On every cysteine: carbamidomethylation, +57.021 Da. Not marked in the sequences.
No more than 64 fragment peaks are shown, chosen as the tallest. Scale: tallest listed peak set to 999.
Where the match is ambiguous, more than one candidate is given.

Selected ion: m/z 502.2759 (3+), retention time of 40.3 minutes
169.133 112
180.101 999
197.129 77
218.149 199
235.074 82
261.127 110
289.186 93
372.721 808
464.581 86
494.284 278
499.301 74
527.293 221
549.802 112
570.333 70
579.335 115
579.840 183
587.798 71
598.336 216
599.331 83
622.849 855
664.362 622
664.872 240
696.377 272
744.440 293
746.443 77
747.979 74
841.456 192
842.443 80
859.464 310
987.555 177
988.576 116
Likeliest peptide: IM[Oxidation]SGIKEERVGAAK
Est. probability: 99%
Modifications: oxidation on M2 | Elemental formula: C63H113N19O21S | Bonds covered: 7 of 13 | Measured neutral mass: 1503.806 Da | Stretches of unproven order: G4-I5, E7-G11, A13-K14
Peak assignments: b2-64 at 197.129, y2 at 218.149, b2 at 261.127, y3 at 289.186, y13(3+) at 464.581, y9(2+) at 494.284, y11-18(2+) at 570.333, y11(2+) at 579.335, y12(2+) at 622.849, y13(2+) at 696.377, y8-18 at 841.456, y8-17 at 842.443, y8 at 859.464, y9 at 987.555

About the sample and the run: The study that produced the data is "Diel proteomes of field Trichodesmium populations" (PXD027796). Conditions of this sample: organism: Trichodesmium; material: colonies of mixed morphology; setting: open ocean surface, subtropical Atlantic; extract: SDS protein extract, tryptic digest. Digest: trypsin. Data were collected on Q Exactive HF.